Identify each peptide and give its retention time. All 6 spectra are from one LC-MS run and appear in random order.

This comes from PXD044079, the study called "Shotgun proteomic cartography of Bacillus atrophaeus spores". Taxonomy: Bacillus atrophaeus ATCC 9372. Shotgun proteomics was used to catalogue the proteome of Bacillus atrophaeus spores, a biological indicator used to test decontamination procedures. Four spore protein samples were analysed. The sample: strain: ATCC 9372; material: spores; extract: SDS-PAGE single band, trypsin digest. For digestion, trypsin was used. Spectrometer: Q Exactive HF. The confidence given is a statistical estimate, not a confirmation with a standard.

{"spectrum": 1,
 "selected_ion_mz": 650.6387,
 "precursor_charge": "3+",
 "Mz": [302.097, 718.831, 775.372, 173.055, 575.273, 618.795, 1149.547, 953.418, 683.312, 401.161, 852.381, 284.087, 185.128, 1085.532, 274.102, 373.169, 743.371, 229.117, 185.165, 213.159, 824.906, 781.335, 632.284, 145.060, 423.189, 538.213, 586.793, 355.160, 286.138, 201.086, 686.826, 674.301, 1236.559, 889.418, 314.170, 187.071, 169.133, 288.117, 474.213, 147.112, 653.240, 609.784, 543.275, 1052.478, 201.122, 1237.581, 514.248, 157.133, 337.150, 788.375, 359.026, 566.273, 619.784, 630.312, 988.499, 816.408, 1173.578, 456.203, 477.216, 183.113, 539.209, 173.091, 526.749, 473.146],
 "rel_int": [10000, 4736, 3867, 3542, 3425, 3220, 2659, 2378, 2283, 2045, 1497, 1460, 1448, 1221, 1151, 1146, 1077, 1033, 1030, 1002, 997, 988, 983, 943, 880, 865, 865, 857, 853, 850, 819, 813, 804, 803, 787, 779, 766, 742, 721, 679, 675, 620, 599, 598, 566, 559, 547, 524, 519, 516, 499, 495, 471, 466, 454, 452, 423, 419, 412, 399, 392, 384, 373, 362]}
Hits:
* DGEVLAESPVTAKDDM[Oxidation]EK	99%
Annotated peaks:
b3 302.097
y13++ 718.831
y14++ 775.372
b2 173.055
y10++ 575.273
y11++ 618.795
y10 1149.547
y8 953.418
y12++ 683.312
b4 401.161
y7 852.381
b3-H2O 284.087
int LA 185.128
a3 274.102
a4 373.169
y14-CH4SO++ 743.371
int EV 229.117
int VL-CO 185.165
int VL 213.159
y15++ 824.906
y6 781.335
a2 145.060
y3 423.189
y4 538.213
y11-CH4SO++ 586.793
int GEV 286.138
int AE 201.086
y13-CH4SO++ 686.826
y12-H2O++ 674.301
y11 1236.559
y16++ 889.418
int LAE 314.170
int GE 187.071
int AES 288.117
y1 147.112
y5 653.240
y11-H2O++ 609.784
y10-CH4SO++ 543.275
y9 1052.478
int VT 201.122
b5 514.248
int LA-CO 157.133
y7-CH4SO 788.375
y10-H2O++ 566.273
y8++ 477.216
int VT-H2O 183.113
int TA 173.091
y9++ 526.749
RT (min): 56.5

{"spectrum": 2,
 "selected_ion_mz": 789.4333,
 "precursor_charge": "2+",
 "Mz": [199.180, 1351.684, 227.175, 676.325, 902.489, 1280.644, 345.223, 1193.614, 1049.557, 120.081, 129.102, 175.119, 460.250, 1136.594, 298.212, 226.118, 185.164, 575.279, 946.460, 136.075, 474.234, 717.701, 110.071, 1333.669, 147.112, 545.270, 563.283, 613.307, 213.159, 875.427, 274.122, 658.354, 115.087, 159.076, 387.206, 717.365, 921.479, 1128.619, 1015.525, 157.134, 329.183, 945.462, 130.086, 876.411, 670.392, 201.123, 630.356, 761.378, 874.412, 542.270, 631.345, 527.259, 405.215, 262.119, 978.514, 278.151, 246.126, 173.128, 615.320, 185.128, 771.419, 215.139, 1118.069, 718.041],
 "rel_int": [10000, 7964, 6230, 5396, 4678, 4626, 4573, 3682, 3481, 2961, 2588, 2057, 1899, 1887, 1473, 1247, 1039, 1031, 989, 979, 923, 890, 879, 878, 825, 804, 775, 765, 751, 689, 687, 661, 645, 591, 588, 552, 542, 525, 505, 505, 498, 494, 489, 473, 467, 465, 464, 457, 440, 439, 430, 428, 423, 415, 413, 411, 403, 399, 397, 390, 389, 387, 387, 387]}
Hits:
* LIASGSFLITDDGIR	99%
Annotated peaks:
a2 199.180
y13 1351.684
b2 227.175
y6 676.325
y8 902.489
y12 1280.644
y3 345.223
y11 1193.614
y9 1049.557
F immonium 120.081
y1 175.119
y4 460.250
y10 1136.594
b3 298.212
y5 575.279
y13-H2O 1333.669
b7-H2O 658.354
int AS 159.076
int IA-CO 157.134
int IASG 329.183
int GSFL 405.215
int IA 185.128
int IT 215.139
RT (min): 108.0

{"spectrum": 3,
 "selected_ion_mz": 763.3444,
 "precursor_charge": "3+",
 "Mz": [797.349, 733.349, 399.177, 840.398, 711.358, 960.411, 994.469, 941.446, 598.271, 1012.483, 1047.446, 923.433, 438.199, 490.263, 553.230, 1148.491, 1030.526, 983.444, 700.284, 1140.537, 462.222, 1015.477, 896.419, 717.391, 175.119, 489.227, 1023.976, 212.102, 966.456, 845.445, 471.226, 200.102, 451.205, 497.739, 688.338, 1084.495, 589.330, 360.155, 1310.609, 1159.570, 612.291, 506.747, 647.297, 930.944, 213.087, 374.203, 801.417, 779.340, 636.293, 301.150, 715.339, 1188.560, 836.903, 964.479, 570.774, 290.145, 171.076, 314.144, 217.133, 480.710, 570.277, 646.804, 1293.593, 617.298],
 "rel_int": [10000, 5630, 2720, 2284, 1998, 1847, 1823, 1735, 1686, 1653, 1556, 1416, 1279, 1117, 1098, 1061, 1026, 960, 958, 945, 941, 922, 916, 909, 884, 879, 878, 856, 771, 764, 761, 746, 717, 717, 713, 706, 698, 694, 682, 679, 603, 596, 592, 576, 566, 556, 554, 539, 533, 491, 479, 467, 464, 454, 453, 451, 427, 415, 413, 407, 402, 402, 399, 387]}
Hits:
* NAQHFIETAQTSYPFDSM[Oxidation]GK	99%
Annotated peaks:
y7 797.349
y7-CH4SO 733.349
y7++ 399.177
b7 840.398
b6 711.358
y8 960.411
b9-H2O 994.469
b8 941.446
b5 598.271
b9 1012.483
y9 1047.446
b8-H2O 923.433
y4 438.199
y5 553.230
y10 1148.491
y9-CH4SO 983.444
b10 1140.537
b8-H2O++ 462.222
y8-CH4SO 896.419
y5-CH4SO 489.227
b8++ 471.226
int AQ 200.102
b4 451.205
b9-H2O++ 497.739
y10-CH4SO 1084.495
int PFD 360.155
b12-H2O 1310.609
b11-H2O++ 612.291
b9++ 506.747
y4-CH4SO 374.203
y7-H2O 779.340
int TAQ 301.150
b10++ 570.774
b3 314.144
y8++ 480.710
a5 570.277
Further peaks fit a co-eluting peptide: MKEPTLDEAIEGQQQVTVDR (3+, m/z 763.05): y1 175.119, y2 290.145, y4 490.263, y5 589.330, y6 717.391, y7 845.445, b9 1015.477, y9 1030.526, y10 1159.570
RT (min): 78.2

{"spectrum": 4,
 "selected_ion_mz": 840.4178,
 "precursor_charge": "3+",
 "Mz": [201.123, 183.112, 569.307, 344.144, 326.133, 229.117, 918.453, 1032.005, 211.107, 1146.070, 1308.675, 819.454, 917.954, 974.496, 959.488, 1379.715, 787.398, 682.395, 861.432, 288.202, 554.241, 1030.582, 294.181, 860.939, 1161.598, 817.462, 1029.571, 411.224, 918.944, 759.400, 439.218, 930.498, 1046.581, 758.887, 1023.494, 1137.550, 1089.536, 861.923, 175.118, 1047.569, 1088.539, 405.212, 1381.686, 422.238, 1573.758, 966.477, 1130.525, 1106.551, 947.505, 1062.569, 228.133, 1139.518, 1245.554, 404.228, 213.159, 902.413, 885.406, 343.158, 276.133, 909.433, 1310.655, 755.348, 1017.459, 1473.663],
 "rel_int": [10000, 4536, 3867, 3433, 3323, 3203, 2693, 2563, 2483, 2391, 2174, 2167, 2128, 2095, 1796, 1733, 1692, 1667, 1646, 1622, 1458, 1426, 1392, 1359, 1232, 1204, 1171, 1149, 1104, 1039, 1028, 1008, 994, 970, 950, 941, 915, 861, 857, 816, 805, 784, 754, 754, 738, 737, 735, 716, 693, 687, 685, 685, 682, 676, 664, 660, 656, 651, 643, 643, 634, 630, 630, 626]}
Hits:
* EVDLDLNFGHAFDVQHIFQFK	99%
Annotated peaks:
a2 201.123
y4 569.307
b3 344.144
b3-H2O 326.133
b2 229.117
y15++ iso1 918.453
y17++ 1032.005
b2-H2O 211.107
y19++ 1146.070
y10 1308.675
y6 819.454
y15++ 917.954
y16++ 974.496
y11 1379.715
y13++ 787.398
y5 682.395
b5-H2O 554.241
y8-NH3 iso1 1030.582
y2 294.181
y14++ 860.939
y9 1161.598
y8-NH3 1029.571
b4-H2O 439.218
y7-NH3 930.498
y8 1046.581
y12++ 758.887
y17-NH3++ 1023.494
y19-NH3++ 1137.550
y18++ 1088.539
y3-NH3 405.212
y3 422.238
y7 947.505
int LN 228.133
y3-H2O 404.228
int DLN 343.158
int FQ 276.133
y15-NH3++ 909.433
b13 1473.663
RT (min): 115.9

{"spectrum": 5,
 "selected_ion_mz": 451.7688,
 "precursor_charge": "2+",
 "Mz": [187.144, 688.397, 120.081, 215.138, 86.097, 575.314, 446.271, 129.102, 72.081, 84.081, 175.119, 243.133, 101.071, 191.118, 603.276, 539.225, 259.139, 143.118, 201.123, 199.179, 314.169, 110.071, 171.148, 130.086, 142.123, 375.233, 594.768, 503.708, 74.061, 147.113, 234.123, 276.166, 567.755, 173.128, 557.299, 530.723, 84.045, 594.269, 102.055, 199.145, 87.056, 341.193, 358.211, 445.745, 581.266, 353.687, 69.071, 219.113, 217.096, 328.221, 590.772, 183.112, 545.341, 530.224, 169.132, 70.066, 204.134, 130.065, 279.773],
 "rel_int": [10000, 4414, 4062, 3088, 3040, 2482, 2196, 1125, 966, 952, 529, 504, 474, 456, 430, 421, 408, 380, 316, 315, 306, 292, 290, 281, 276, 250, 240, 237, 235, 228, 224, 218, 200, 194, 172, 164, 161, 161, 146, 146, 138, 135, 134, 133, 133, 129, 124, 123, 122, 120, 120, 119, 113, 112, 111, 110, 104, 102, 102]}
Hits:
* TIIEAVTR	99%
Annotated peaks:
a2 187.144
y6 688.397
b2 215.138
L/I immonium 86.097
y5 575.314
y4 446.271
V immonium 72.081
y1 175.119
int IE 243.133
y2-NH3 259.139
int VT 201.123
int IEA 314.169
y3 375.233
a1 74.061
y2 276.166
int VT-CO 173.128
y5-H2O 557.299
E-H2O immonium 84.045
E immonium 102.055
y3-NH3 358.211
b3 328.221
int VT-H2O 183.112
RT (min): 57.6

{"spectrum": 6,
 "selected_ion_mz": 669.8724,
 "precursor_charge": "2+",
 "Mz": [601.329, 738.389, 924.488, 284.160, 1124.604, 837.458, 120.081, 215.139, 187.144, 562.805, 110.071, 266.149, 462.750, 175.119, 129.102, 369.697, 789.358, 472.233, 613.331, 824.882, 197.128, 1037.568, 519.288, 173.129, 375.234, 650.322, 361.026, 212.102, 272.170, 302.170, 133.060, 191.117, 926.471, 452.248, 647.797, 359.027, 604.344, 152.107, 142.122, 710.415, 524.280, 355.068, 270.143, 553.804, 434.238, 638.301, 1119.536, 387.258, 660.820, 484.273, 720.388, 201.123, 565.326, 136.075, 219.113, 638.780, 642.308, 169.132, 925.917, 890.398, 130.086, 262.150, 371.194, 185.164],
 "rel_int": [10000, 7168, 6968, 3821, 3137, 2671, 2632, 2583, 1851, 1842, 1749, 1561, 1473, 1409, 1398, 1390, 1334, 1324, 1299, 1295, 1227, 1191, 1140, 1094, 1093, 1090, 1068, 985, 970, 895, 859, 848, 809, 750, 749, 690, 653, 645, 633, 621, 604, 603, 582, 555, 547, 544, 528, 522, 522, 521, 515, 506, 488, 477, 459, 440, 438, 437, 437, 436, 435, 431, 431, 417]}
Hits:
* LTSISVHPELSR	99%
Annotated peaks:
y5 601.329
y6 738.389
y8 924.488
b3-H2O 284.160
y10 1124.604
y7 837.458
b2 215.139
a2 187.144
y10++ 562.805
H immonium 110.071
y8++ 462.750
y1 175.119
y6++ 369.697
y11++ 613.331
b2-H2O 197.128
y9 1037.568
y9++ 519.288
int SI-CO 173.129
y3 375.234
b3 302.170
y10-H2O++ 553.804
b5-H2O 484.273
int SI 201.123
y2 262.150
RT (min): 57.5